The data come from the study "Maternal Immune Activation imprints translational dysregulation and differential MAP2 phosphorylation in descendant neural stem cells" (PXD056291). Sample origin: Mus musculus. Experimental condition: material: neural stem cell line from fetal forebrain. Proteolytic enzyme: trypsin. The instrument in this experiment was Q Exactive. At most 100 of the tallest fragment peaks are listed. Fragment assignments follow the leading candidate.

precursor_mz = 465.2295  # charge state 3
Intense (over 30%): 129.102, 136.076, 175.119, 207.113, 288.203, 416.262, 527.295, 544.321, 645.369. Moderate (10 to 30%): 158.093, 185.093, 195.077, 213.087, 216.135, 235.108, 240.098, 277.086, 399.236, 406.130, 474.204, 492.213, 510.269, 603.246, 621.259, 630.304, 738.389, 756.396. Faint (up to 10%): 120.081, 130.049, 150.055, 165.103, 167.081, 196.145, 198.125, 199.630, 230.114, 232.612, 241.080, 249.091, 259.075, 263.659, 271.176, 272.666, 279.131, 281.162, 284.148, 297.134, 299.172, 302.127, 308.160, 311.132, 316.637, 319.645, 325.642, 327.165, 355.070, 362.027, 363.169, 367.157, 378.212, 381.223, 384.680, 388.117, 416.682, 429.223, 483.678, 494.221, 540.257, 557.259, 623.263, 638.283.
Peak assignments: y1-17 (158.093); y1 (175.119); b2-18 (198.125); b2 (216.135); internal QT (230.114); internal M[Oxidation]E-28 (249.091); internal M[Oxidation]E-18 (259.075); y2-17 (271.176); y4^2 (272.666); internal M[Oxidation]E (277.086); y2 (288.203); b3-64 (299.172); b5-18^2 (302.127); b5^2 (311.132); b3 (363.169); y6-18^2 (378.212); internal M[Oxidation]EE-18 (388.117); y3-17 (399.236); internal M[Oxidation]EE (406.130); y3 (416.262); b7-18^2 (416.682); b4-18 (474.204); b4 (492.213); y4-17 (527.295); y4 (544.321); b5-64 (557.259); b5-18 (603.246); b5 (621.259); y5 (645.369); y6-17 (756.396)
Likeliest peptide: SKM[Oxidation]EEQTQQIR, 99%
Modifications: oxidation on M3 | Formula: C55H96N18O22S | Error: -0.0 ppm | Backbone bonds with an ion: 9 of 10 | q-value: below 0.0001 | Protein match: Apolipoprotein E (Apoe, P08226) | Residues: 251-261 | Species: Mus musculus | Neutral mass: 1392.667 Da